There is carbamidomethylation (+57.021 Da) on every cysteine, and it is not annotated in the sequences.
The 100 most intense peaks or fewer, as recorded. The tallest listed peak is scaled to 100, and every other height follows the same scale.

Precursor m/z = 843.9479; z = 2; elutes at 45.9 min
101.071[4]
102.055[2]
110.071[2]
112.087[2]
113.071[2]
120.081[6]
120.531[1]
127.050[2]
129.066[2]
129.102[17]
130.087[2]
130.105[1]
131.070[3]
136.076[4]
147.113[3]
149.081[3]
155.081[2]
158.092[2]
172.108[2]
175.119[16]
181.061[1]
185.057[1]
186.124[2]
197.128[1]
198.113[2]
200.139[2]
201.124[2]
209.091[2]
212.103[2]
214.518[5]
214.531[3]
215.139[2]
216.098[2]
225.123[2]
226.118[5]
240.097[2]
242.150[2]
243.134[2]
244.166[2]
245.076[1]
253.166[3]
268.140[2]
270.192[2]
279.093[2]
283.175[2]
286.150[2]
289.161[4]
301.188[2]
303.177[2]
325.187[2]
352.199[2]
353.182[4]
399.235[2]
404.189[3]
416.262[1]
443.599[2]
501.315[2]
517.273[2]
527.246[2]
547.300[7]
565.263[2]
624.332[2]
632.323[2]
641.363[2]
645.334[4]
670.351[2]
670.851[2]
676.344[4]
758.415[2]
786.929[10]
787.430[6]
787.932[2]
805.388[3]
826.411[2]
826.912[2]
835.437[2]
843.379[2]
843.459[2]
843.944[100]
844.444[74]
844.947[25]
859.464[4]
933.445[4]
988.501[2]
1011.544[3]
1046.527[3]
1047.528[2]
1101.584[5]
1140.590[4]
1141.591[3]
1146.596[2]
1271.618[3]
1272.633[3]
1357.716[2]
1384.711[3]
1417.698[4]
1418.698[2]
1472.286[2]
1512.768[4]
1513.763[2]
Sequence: LREK[Glutaryl]LQEEMLQR (confidence 0.90)
PTMs: glutarylation on K4 | Formula: C71H123N21O24S | Error: +2.5 ppm | Share of listed intensity explained: 62% | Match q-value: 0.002 | Source protein: Vimentin (Vim, P20152) | Species: Mus musculus | Precursor neutral mass: 1685.881 Da | Residues the ladder does not order: L1-R2
What each peak is: y1 at 175.12, y2 at 303.18, y3 at 416.26, y4 at 547.30, y5 at 676.34, y6 at 805.39, y7 at 933.45, y8 at 1046.53, y10 at 1417.70, b2 at 270.19, b3 at 399.24, b4 at 641.36, b7 at 1011.54, b8 at 1140.59, b9 at 1271.62, b10 at 1384.71, b11 at 1512.77, y1-NH3 at 158.09, y2-NH3 at 286.15, b2-NH3 at 253.17, b4-NH3 at 624.33, precursor-NH3²⁺ at 835.44, precursor²⁺ at 843.94, Q immonium at 101.07, E immonium at 102.06, R-NH3 immonium at 112.09, precursor²⁺ M+1 at 844.44, precursor²⁺ M+2 at 844.95, y8 M+1 at 1047.53, b8 M+1 at 1141.59, y10 M+1 at 1418.70, b11 M+1 at 1513.76

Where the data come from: The origin of the sample is Mus musculus. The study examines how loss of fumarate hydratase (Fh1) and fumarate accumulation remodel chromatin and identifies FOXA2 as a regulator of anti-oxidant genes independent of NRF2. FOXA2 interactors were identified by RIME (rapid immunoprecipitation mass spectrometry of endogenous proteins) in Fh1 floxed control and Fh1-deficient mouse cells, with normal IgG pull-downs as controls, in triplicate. Experimental condition: strain: Fh1-/- clone 1 cell line; material: cells; genotype: Fh1 knockout; time: 48 hours culture; extract: RIME immunoprecipitation, on-bead tryptic digest. For digestion, trypsin was used. Spectra from Q Exactive HF, fragmentation method HCD.